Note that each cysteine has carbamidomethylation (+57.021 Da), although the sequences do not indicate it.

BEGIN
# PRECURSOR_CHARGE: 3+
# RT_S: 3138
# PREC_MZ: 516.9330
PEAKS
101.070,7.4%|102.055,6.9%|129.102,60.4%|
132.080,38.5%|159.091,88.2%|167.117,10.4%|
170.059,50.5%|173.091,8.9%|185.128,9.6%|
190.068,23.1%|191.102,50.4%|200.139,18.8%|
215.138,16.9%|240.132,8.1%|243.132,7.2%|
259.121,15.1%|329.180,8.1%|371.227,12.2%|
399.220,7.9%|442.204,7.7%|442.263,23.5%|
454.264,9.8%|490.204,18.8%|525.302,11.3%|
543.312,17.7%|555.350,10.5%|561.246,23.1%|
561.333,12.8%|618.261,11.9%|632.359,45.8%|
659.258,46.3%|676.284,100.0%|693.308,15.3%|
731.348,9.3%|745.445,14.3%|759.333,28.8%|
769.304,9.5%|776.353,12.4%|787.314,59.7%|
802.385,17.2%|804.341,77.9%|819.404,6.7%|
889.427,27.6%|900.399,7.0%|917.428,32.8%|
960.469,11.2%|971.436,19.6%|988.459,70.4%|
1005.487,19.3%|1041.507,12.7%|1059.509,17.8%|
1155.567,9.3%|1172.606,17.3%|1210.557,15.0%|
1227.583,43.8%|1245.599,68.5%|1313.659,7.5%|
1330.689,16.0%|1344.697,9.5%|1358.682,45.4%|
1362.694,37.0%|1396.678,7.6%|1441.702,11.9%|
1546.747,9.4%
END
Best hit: WSRMDQLAKELTA, confident, 99%
Chemical formula: C67H109N19O21S
Calculated monoisotopic mass: 1547.7766 Da
Precursor error: +0.4 ppm
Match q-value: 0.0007
Species: Mus musculus
Order not shown by the fragments: S2-D5, K9-E10, T12-A13
Fragment ions: 101.070 immonium Q, 102.055 immonium E, 159.091 immonium W, 173.091 y2-18, 185.128 LA internal, 191.102 y2, 200.139 AK internal, 215.138 LT internal, 243.132 EL internal, 329.180 AKE internal, 371.227 KEL internal, 442.263 LAKE internal, 490.204 SRMD internal, 543.312 y5-18, 632.359 y6, 659.258 b5-17, 676.284 b5, 745.445 y7, 776.353 a6, 787.314 b6-17, 804.341 b6, 889.427 a7, 900.399 b7-17, 917.428 b7, 960.469 a8, 971.436 b8-17, 988.459 b8, 1227.583 b10-18, 1245.599 b10, 1330.689 a11, 1344.697 y12-18, 1358.682 b11, 1362.694 y12

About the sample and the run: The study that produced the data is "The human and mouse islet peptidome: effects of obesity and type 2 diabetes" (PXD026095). Organisms in this study: Homo sapiens and Mus musculus. Note that the peptides were measured with no protease digestion. Instrument used: Q Exactive.